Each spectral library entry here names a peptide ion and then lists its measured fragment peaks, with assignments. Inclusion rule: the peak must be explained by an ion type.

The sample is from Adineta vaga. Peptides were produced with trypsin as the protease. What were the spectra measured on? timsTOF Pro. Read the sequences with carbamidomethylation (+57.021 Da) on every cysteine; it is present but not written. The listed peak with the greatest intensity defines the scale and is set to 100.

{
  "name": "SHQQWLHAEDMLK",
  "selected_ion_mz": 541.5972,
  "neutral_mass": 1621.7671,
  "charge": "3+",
  "ms2": [[225.099,9,"b2+"],[316.113,6,"internal AED"],[338.145,10,"internal HAE"],[353.158,12,"b3+"],[391.240,5,"y3+"],[453.172,17,"internal HAED"],[481.215,19,"b4+"],[607.767,7,"b10-H2O++"],[627.307,5,"y10-NH3++"],[635.310,20,"y5+"],[639.298,10,"a5+"],[667.295,32,"b5+"],[682.296,5,"b11++"],[690.840,7,"y11-H2O++"],[691.338,24,"y11-NH3++"],[699.849,5,"y11++"],[706.346,37,"y6+"],[752.387,7,"a6+"],[762.363,9,"b6-H2O+"],[780.382,26,"b6+"],[825.400,6,"y7-H2O+"],[843.405,43,"y7+"],[889.447,6,"a7+"],[917.440,19,"b7+"],[956.489,9,"y8+"],[988.476,8,"b8+"],[1214.526,14,"b10-H2O+"],[1232.546,100,"b10+"],[1381.666,29,"y11-NH3+"],[1535.748,19,"y12+"]]
}
Probability correct: 0.99